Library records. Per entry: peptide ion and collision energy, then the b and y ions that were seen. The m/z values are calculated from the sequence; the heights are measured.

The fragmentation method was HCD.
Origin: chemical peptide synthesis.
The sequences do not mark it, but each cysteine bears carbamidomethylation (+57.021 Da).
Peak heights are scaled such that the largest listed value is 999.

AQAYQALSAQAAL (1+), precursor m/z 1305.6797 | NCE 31
200.103 815 b2
271.140 858 b3
434.203 999 b4
562.262 619 b5
633.299 901 b6
746.383 445 b7
833.415 348 b8
904.452 304 b9
1032.511 195 b10
1103.548 185 b11

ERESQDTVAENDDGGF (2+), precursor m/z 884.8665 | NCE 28
166.086 260 y1
223.108 170 y2
280.129 110 y3
286.151 50 b2
395.156 110 y4
415.194 40 b3
473.217 40 b8 2+
502.226 50 b4
508.736 20 b9 2+
510.183 100 y5
573.257 10 b10 2+
624.226 260 y6
630.284 170 b5
687.792 30 b12 2+
745.311 320 b6
753.269 140 y7
773.816 20 b14 2+
802.327 40 b15 2+
824.306 290 y8
846.359 280 b7
923.374 50 y9
945.427 999 b8
1016.464 569 b9
1024.422 20 y10
1145.507 480 b10
1259.550 150 b11
1374.577 120 b12
1489.604 80 b13
1546.625 20 b14
1603.647 30 b15

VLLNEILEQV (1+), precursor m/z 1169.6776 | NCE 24
246.145 30 y2
326.244 10 b3
375.187 30 y3
440.287 30 b4
488.271 60 y4
569.329 460 b5
601.356 110 y5
682.413 999 b6
730.398 60 y6
795.497 549 b7
844.441 80 y7
924.540 829 b8
957.525 90 y8
1052.599 899 b9
1070.609 20 y9

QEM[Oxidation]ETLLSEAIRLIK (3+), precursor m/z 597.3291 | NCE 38
147.113 320 y1
187.144 160 y3 2+
258.108 60 b2
260.197 70 y2
357.255 50 y6 2+
373.281 40 y3
405.144 30 b3
421.777 30 y7 2+
465.293 210 y8 2+
521.835 170 y9 2+
529.382 130 y4
534.186 20 b4
578.377 90 y10 2+
628.900 90 y11 2+
635.234 50 b5
642.466 210 y5
693.422 50 y12 2+
713.503 480 y6
748.318 40 b6
842.546 350 y7
929.578 999 y8
1042.662 310 y9
1155.746 50 y10
1256.794 20 y11

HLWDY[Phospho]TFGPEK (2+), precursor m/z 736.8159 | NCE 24
147.113 70 y1
251.150 769 b2
373.208 80 y3
430.230 120 y4
437.230 100 b3
552.257 100 b4
577.298 30 y5
668.286 110 y10 2+
896.334 20 b6
921.375 110 y7
1036.402 150 y8
1043.402 70 b7
1100.424 60 b8
1222.482 999 y9
1326.519 70 b10
1335.566 120 y10

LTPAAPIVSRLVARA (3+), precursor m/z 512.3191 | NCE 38
215.139 120 b2
246.156 10 y2
317.193 10 y3
416.262 20 y4
436.277 40 y8 2+
492.819 40 y9 2+
529.346 30 y5
541.346 869 y10 2+
576.864 889 y11 2+
612.383 959 y12 2+
660.909 999 y13 2+
711.433 20 y14 2+

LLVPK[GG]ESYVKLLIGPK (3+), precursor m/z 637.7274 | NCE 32
147.113 10 y1
227.175 360 b2
244.166 30 y2
301.187 70 y3
326.244 20 b3
414.271 30 y4
527.355 20 y5
640.439 40 y6
744.943 70 y12 2+
768.534 30 y7
793.469 999 y13 2+
794.477 120 b6
843.003 270 y14 2+
867.603 20 y8
899.545 10 y15 2+
1117.698 30 y10
1246.741 60 y11
1488.878 10 y12

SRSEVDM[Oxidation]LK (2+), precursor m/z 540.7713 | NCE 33
147.113 390 y1
244.140 40 b2
260.197 160 y2
337.659 70 b6 2+
407.232 90 y3
411.177 50 b7 2+
460.215 150 b4
522.259 30 y4
559.283 120 b5
621.328 30 y5
674.310 999 b6
750.370 20 y6
821.346 260 b7
837.402 60 y7
934.430 70 b8

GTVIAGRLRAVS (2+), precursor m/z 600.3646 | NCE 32
106.050 227 y1
159.076 151 b2
205.118 61 y2
258.145 303 b3
371.229 242 b4
415.254 61 y8 2+
432.257 91 y4
442.266 76 b5
462.791 666 b9 2+
471.796 151 y9 2+
498.309 348 b10 2+
545.341 151 y5
547.843 999 b11 2+
655.389 76 b7
758.463 106 y7
829.500 242 y8
942.584 76 y9

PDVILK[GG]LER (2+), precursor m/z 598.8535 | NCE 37
175.119 260 y1
213.087 999 b2
304.162 80 y2
312.155 609 b3
386.737 20 y5 2+
417.246 190 y3
425.239 90 b4
659.383 390 y4
772.468 779 y5
885.552 679 y6
984.620 400 y7
1099.647 519 y8

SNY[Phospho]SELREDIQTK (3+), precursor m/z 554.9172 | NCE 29
147.113 140 y1
202.082 240 b2
248.160 160 y2
376.219 20 y3
445.112 90 b3
445.241 120 y7 2+
489.303 100 y4
501.783 320 y8 2+
566.304 110 y9 2+
587.724 50 b9 2+
609.820 470 y10 2+
731.335 999 y11 2+
733.373 30 y6
788.356 310 y12 2+
1174.441 20 b9

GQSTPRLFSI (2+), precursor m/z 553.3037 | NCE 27
132.102 130 y1
186.087 569 b2
219.134 300 y2
273.119 80 b3
366.202 20 y3
366.724 30 y6 2+
374.167 20 b4
627.321 20 b6
635.388 20 y5
732.440 669 y6
740.405 50 b7
833.488 220 y7
887.473 190 b8
920.520 999 y8
974.505 90 b9

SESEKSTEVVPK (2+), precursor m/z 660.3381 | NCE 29
147.113 60 y1
217.082 100 b2
244.166 999 y2
304.114 30 b3
343.234 60 y3
433.157 30 b4
442.302 30 y4
444.263 20 y8 2+
489.225 10 b9 2+
552.301 140 y10 2+
561.251 40 b5
616.822 20 y11 2+
648.284 30 b6
672.393 20 y6
749.331 20 b7
759.425 110 y7
878.374 90 b8
887.520 60 y8
977.442 180 b9
1016.562 20 y9
1076.511 290 b10
1103.594 40 y10

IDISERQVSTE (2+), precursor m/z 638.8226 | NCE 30
148.060 579 y1
229.118 769 b2
249.108 829 y2
336.140 220 y3
342.202 110 b3
421.722 110 b7 2+
429.234 50 b4
435.209 20 y4
471.256 40 b8 2+
514.772 60 b9 2+
524.767 70 y9 2+
565.296 30 b10 2+
714.378 120 b6
719.368 180 y6
842.437 270 b7
848.411 210 y7
935.443 999 y8
941.505 829 b8
1028.537 470 b9
1048.527 500 y9
1129.585 160 b10
1163.554 460 y10